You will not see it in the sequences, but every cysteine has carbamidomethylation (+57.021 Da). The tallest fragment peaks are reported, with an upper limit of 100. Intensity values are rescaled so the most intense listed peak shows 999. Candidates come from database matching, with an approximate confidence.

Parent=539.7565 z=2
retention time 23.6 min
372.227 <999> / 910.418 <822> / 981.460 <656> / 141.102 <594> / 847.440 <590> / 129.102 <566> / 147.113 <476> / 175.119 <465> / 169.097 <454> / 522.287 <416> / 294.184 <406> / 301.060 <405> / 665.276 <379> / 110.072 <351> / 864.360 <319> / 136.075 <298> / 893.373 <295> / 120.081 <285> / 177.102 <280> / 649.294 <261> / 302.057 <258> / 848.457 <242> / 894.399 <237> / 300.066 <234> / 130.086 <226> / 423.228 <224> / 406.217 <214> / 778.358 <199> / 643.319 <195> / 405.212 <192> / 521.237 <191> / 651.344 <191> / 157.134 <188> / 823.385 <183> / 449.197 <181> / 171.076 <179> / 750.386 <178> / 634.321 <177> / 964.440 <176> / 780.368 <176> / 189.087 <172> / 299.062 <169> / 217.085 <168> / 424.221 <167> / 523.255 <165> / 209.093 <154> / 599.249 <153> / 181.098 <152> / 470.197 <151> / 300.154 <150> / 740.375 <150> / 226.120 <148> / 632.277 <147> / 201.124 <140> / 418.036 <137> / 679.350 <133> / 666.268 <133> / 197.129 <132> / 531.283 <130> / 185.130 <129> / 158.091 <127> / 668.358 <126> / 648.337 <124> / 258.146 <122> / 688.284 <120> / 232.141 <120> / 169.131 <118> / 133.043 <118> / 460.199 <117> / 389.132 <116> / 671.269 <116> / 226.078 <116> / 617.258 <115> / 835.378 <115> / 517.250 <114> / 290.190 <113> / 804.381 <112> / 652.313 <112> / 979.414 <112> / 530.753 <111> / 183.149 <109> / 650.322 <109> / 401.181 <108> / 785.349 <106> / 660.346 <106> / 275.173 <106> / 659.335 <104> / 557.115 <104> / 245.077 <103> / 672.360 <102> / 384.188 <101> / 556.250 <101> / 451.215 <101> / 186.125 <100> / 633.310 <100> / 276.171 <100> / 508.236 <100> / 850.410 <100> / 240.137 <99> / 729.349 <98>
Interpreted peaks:
- 147.113: y1 +K
- 294.184: y2 +F
- 423.228: y3 +E
- 522.287: y4 +V
- 651.344: y5 +E
- 823.385: y7 +GD
- 910.418: y8 +S
- 981.460: y9 +A
- 169.097: b2 +PA
- 129.102: y1-H2O
- 130.086: y1-NH3
- 276.171: y2-H2O
- 405.212: y3-H2O
- 893.373: y8-NH3
- 964.440: y9-NH3
- 141.102: a2
- 530.753: precursor-H2O 2+
- 389.132: SGDE internal
- 120.081: immonium F
Best hit: PASGDEVEFK
Probability correct: 99%
Modifications: none | Monoisotopic mass: 1077.4979 Da | Error: +0.5 ppm | Intensity explained: 31% | Bonds covered: 8 of 9 | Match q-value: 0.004 | Order taken from the database: G4-D5

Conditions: Recorded for this sample: organism: Paraescarpia echinospica with endosymbiont; material: trophosome; setting: deep-sea cold seep. The peptides result from digestion with trypsin. For these measurements the instrument was LTQ Orbitrap.